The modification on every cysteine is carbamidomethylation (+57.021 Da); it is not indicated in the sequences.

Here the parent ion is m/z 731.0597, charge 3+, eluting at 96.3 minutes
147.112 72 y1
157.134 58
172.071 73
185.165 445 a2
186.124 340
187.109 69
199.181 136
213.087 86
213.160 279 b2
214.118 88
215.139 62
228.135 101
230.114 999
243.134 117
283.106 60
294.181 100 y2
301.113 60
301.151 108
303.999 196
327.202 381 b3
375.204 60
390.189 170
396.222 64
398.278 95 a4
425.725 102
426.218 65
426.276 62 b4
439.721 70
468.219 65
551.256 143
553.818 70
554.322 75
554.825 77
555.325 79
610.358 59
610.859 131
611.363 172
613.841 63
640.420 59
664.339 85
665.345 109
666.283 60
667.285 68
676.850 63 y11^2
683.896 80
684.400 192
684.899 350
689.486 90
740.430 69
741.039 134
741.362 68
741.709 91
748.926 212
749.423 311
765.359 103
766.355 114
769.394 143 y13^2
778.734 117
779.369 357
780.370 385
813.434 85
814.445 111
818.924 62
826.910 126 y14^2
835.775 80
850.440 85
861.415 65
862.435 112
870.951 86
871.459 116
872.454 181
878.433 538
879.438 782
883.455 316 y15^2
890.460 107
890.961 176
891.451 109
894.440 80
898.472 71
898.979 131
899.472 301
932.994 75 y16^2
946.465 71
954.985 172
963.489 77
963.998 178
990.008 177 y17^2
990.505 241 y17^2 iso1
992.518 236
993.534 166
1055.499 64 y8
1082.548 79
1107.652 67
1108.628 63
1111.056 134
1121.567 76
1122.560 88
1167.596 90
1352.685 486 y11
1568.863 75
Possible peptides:
  VLNVIDGKPSIEEQFDIFK, very strong, 99%
Modifications: none; Theoretical neutral mass: 2190.1572 Da; Error: +0.0 ppm; Intensity explained: 21%; Backbone bonds with an ion: 9 of 18; Organism: Danio rerio; Observed mass: 2190.157 Da

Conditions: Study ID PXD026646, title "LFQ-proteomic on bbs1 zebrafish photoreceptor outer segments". The sample was taken from Danio rerio. Study of the role of Bbs1/BBSome in zebrafish photoreceptor outer segment protein composition. Outer segments were mechanically isolated and sucrose-gradient enriched from adult (5 month) zygotic bbs1 mutants and wild-type sibling controls (4 pooled samples each) and analysed by label-free quantitative proteomics. Conditions of this sample: material: photoreceptor outer segments (retina); genotype: bbs1 knockout; time: adult, 5 months; extract: sucrose gradient enriched outer segments. Peptides were generated by digestion with trypsin. Setup: Q Exactive HF, HCD.